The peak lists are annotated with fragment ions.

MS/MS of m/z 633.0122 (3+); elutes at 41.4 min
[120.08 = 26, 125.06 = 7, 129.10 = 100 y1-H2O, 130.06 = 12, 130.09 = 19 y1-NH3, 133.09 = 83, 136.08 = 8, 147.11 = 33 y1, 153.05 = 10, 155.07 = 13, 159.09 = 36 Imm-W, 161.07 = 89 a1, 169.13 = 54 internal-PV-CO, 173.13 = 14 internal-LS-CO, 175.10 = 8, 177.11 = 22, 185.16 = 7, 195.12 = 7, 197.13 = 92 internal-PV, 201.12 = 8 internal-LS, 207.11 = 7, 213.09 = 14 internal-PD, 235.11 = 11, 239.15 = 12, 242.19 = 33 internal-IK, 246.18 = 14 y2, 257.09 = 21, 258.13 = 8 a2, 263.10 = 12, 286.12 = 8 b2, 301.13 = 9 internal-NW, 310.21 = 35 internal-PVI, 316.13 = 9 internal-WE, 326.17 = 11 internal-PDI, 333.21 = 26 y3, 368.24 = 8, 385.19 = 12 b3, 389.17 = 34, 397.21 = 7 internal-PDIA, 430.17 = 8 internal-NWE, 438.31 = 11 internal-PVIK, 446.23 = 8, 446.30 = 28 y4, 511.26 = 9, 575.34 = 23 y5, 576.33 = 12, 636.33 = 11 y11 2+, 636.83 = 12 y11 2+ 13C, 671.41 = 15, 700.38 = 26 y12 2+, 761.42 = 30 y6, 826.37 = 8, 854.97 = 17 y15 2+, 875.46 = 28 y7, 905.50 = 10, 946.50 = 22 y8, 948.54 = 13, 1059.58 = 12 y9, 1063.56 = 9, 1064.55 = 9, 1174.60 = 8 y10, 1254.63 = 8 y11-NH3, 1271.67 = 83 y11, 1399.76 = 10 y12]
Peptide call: (+57.02)-MPVIKPDIANWELSVK
Confidence: 85%
Alternatives: n/a
PTMs: carbamidomethylation on the N-terminus
Molecular formula: C87H141N21O24S
Matched intensity: 71%
Cleavages seen: 15 of 15
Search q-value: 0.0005
Species: Homo sapiens
Stretches of unproven order: none

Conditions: Sample species: Homo sapiens. The protease used was trypsin. MS/MS on LTQ Orbitrap Elite, fragmentation by HCD.